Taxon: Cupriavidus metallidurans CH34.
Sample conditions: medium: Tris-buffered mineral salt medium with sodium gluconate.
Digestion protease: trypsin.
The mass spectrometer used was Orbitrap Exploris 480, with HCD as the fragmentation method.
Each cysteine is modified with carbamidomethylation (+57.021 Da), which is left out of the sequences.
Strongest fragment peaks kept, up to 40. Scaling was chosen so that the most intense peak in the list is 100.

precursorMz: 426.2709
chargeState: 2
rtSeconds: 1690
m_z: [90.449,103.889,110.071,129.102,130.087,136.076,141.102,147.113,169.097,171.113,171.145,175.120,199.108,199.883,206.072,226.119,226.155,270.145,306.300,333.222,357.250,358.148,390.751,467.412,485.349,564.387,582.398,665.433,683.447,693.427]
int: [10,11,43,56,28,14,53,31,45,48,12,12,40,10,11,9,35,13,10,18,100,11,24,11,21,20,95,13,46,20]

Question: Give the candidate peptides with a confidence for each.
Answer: APTPKPLK, firm

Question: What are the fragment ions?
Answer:
y1-H2O 129.102
y1-NH3 130.087
a2 141.102
y1 147.113
b2 169.097
internal PT-CO 171.113
internal PT 199.108
internal PK 226.155
b3 270.145
y6-H2O^2 333.222
y3 357.250
y7^2 390.751
y4 485.349
y5 582.398
y6-H2O 665.433
y6 683.447